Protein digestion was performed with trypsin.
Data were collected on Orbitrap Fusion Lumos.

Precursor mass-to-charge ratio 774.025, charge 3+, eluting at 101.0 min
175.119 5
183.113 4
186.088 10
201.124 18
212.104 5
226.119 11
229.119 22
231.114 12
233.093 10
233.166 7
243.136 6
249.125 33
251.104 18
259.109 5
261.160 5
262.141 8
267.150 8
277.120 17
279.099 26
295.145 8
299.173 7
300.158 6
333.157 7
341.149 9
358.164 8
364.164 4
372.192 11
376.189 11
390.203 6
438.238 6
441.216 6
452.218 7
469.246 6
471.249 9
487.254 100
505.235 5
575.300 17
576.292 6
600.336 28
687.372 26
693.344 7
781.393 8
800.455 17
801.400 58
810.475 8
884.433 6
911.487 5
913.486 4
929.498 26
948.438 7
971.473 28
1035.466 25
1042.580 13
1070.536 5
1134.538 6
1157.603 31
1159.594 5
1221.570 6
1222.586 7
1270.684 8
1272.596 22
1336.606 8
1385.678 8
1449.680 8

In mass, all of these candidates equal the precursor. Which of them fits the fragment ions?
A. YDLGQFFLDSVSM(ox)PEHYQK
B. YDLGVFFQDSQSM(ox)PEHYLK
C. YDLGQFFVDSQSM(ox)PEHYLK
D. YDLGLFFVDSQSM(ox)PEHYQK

Option A, YDLGQFFLDSVSM(ox)PEHYQK.

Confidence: 99%
Fragment annotation: 251.104 a2 | 279.099 b2 | 299.173 int. LGQ | 333.157 int. GQF | 364.164 int. PEH | 376.189 int. FLD | 438.238 y3 | 575.300 y4 | 801.400 y6 | 884.433 y7-CH4SO | 948.438 y7 | 971.473 y8-CH4SO | 1035.466 y8 | 1070.536 y9-CH4SO | 1134.538 y9 | 1221.570 y10 | 1272.596 y11-CH4SO | 1336.606 y11 | 1385.678 y12-CH4SO | 1449.680 y12
Another precursor seems to contribute: EFLDLELSLPQDK/2 at m/z 773.90, with 262.141 y2 | 277.120 b2 | 390.203 y3 | 487.254 y4 | 505.235 b4 | 687.372 y6 | 800.455 y7 | 929.498 y8